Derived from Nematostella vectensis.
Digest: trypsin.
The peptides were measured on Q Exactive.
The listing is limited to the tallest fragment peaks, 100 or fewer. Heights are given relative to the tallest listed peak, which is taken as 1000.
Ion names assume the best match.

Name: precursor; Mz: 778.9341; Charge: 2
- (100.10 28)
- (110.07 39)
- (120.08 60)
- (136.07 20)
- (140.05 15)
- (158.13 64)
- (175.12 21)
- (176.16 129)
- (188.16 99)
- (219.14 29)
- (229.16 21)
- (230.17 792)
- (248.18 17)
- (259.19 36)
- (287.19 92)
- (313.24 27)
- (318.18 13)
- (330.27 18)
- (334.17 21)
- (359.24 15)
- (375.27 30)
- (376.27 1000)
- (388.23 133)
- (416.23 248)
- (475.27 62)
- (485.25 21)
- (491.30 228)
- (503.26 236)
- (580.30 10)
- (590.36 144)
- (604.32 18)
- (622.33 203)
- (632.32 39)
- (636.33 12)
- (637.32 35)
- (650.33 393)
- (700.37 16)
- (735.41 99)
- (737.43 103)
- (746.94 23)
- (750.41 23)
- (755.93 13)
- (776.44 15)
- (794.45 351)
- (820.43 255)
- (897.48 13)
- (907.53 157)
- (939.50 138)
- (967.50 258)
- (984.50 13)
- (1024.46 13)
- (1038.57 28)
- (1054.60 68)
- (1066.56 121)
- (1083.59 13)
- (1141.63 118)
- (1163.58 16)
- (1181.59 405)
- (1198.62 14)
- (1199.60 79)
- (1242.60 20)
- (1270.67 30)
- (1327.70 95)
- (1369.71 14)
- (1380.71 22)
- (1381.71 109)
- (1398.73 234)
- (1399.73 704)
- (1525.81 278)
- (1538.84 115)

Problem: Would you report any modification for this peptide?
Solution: Yes, the peptide carries a TMT 6/10/11-plex tag on the N-terminus and a TMT 6/10/11-plex tag on K10.

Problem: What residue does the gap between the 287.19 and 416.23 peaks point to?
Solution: Measured gap 129.04 versus residue mass 129.04: a match to glutamate (E).

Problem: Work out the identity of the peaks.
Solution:
376.27	y1
491.30	y2
590.36	y3
737.43	y4
794.45	y5
907.53	y6
1054.60	y7
1141.63	y8
1270.67	y9
287.19	b1
416.23	b2
503.26	b3
650.33	b4
820.43	b6
967.50	b7
1066.56	b8
1181.59	b9
359.24	y1-NH3
776.44	y5-H2O
485.25	b3-H2O
632.32	b4-H2O
1163.58	b9-H2O
259.19	a1
388.23	a2
475.27	a3
622.33	a4
939.50	a7
1038.57	a8
318.18	internal-FLG
120.08	immonium F
230.17	tag ion

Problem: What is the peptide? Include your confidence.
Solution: [TMT6plex]-GESFLGFVDK[TMT6plex]
Confidence: 99%